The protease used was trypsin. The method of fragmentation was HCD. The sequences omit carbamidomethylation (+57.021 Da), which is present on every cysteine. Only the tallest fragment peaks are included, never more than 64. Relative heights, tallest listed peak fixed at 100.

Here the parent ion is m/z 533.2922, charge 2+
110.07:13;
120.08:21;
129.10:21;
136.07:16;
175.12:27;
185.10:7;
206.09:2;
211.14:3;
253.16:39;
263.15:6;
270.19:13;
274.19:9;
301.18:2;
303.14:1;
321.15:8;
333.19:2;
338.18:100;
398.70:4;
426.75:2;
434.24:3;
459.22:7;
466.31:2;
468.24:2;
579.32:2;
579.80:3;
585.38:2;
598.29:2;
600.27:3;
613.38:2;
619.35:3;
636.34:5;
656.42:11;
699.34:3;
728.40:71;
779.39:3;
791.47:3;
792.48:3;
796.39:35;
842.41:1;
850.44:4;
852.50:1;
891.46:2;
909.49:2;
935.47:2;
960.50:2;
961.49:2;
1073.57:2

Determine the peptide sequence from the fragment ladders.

Neutral precursor mass: 1064.570 Da, from m/z 533.2922 at charge 2+.

y ladder, starting at 19.018 for water plus a proton, read from the C-terminus:
y1 175.12: +156.10 = R
y2 338.18: +163.06 = Y
y4 600.27: +262.09 = maybe D + F, or M + M; order not shown
y5 699.34: +99.07 = V
y6 796.39: +97.05 = P
Step from the final y ion to the whole peptide (MH+): 269.19 = maybe L/I + R; order not shown

The b ions, taken from the N-terminus, build up from a proton (1.007):
b2 270.19: +269.18 = maybe L/I + R; order not shown
b4 466.31: +196.12 = maybe P + V; order not shown
b5 613.38: +147.07 = F
b6 728.40: +115.02 = D
b7 891.46: +163.06 = Y
Step from the last b ion to MH+ less water: 156.11 = R

These singly charged ions give only part of the sequence: <gap 269.18>PVFDYR.

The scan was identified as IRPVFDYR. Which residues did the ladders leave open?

IR accounts for the 269.18 gap (calc. 269.185).
Total: 1064.577 Da calculated, 1064.570 Da from the precursor.

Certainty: 99%
Peak assignments:
ion	m/z
y2+	338.18
b6+	728.40
b2-NH3+	253.16
y6+	796.39
y1+	175.12
immonium F	120.08
immonium Y	136.07
b2+	270.19
y2-NH3+	321.15
PVFD internal	459.22
y6++	398.70
y4+	600.27
y5+	699.34
b5+	613.38
a5+	585.38
b7+	891.46
b4+	466.31
y7-NH3+	935.47
y7-NH3++	468.24